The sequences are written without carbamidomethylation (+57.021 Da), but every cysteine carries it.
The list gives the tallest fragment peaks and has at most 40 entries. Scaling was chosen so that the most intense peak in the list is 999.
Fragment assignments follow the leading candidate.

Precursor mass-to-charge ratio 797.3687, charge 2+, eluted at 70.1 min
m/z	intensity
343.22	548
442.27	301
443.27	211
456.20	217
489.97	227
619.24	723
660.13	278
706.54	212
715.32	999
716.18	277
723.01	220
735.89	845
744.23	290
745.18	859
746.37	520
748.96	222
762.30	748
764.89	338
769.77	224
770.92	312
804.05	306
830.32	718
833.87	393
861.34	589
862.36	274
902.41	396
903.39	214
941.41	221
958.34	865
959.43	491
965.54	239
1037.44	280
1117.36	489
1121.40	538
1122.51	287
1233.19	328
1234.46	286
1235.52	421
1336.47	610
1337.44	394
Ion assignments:
343.22 y3
442.27 y4
456.20 b4-NH3
619.24 b5-NH3
715.32 y6
716.18 y6 M+1
830.32 y7
861.34 b7-H2O
862.36 b7-H2O M+1
941.41 y8-NH3
958.34 y8
959.43 y8 M+1
1121.40 y9
1122.51 y9 M+1
1234.46 b10-NH3
1235.52 y10
1336.47 y11
1337.44 y11 M+1
Call: QETNYQDSWVTSK(+8.01)
Posterior probability: 0.99
Mods: a heavy SILAC label on K13; Molecular formula: C62[13C]6H100N16[15N]2O26; Calculated monoisotopic mass: 1592.7198 Da; Matched intensity: 52%; Bonds covered: 8 of 12; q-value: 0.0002; Source protein: Microtubule-actin cross-linking factor 1, isoforms 1/2/3/4/5 (MACF1, Q9UPN3); Protein positions: 3147-3159; Organism: Homo sapiens; Measured neutral mass: 1592.723 Da; Residues whose order the peaks leave open: Q1-E2, S8-W9, T11-K13

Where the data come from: The origin of the sample is Homo sapiens. Sample details: strain: RPE-1; material: cell lysate; extract: GFP nanotrap immunoprecipitation; silac channels: GFP (light), GFP-SNX3 (medium), GFP-SNX12 (heavy). The protein sample was treated with trypsin for digestion. Tandem mass spectra were obtained on LTQ Orbitrap Velos by means of CID fragmentation. Fragment tolerance: 0.5 m/z.